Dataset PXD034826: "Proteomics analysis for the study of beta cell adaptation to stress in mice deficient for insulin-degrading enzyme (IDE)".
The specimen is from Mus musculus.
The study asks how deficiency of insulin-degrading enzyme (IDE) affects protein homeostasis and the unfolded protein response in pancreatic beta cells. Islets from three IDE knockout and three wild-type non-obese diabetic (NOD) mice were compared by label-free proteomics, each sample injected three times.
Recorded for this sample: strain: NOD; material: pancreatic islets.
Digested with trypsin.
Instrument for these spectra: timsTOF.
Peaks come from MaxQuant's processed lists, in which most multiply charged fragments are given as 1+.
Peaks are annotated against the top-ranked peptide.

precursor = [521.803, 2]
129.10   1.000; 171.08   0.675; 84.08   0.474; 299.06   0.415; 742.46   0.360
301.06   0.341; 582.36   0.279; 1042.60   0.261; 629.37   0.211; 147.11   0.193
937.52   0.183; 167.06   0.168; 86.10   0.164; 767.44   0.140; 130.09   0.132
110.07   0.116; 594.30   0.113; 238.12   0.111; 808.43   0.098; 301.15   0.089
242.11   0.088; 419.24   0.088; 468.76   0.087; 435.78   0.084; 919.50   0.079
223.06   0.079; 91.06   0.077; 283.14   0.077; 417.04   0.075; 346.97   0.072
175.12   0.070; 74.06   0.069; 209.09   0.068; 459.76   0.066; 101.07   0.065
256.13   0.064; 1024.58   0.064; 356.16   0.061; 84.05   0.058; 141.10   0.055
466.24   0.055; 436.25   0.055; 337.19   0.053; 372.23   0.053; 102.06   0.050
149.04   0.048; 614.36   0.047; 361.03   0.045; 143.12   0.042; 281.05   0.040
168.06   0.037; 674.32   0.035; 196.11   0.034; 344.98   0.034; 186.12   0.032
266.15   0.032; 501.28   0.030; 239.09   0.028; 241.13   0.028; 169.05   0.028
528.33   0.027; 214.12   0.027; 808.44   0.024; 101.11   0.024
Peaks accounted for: 147.11 (y1), 372.23 (y4), 528.33 (y5), 629.37 (y6), 742.46 (y7), 435.78 (y8++), 301.15 (b2), 129.10 (y1-H2O), 130.09 (y1-NH3), 283.14 (b2-H2O), 808.43 (b7-NH3), 1042.60 (precursor), 74.06 (imm T), 84.08 (imm K-NH3), 86.10 (imm L/I), 101.11 (imm K)
Assignment: [Carbamidomethyl]-DKITRPGAK
Estimated confidence: 0.70
Other contenders: D[Carbamidomethyl]KITRPGAK, probability 0.15; other, probability 0.15
The peaks do not settle the modification site.
Source protein: DnaJ homolog subfamily B member 11 (Dnajb11, Q99KV1) | Protein positions: 290-298 | Protein's organism: Mus musculus | Precursor neutral mass: 1041.591 Da